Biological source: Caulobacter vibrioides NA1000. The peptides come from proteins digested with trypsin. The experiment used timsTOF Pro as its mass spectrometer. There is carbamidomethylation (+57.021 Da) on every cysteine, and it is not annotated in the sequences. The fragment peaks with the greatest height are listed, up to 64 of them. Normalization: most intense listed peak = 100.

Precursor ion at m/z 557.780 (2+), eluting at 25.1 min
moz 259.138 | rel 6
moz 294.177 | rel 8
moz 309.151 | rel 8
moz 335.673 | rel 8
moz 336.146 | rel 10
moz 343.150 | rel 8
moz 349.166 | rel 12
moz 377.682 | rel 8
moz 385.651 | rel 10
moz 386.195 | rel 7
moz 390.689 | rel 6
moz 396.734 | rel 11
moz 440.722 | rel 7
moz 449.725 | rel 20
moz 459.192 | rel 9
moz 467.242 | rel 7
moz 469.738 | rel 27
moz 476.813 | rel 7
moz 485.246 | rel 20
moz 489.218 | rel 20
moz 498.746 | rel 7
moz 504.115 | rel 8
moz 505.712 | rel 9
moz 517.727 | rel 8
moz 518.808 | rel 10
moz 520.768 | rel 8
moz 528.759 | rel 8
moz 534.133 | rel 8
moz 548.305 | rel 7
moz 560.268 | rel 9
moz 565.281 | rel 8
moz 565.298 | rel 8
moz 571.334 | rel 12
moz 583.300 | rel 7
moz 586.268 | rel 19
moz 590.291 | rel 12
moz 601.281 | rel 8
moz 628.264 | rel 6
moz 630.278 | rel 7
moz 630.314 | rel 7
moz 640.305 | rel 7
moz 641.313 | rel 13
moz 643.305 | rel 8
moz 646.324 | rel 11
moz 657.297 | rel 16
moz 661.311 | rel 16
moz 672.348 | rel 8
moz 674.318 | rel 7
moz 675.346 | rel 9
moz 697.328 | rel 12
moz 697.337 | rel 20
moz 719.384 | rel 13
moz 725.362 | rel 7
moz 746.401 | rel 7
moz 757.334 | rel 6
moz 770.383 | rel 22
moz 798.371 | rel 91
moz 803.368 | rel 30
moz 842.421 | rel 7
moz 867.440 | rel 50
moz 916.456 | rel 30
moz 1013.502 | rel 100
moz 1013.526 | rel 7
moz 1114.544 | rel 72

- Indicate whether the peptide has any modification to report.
  The answer is no.

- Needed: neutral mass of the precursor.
  A neutral mass of 1113.545 Da follows from (m/z − 1.00728) × 2.

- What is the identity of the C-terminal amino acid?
  Glycine, G.

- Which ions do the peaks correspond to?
  y10 = 1013.50, b7 = 798.37, y8 = 803.37, y9 = 916.46, a7 = 770.38, y9-H2O²⁺ = 449.73, b6 = 661.31, int. PLYDAH = 697.33, b5 = 590.29, int. PLYDA = 560.27, b6-H2O = 643.31, b3-H2O = 294.18, y7 = 640.31, b7-H2O²⁺ = 390.69

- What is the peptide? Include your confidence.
  TPLYDAHVAAG
Probability correct: 99%

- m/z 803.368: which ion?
  The identity of the m/z 803.368 peak is y8: the last 8 residues (YDAHVAAG), charge 1+.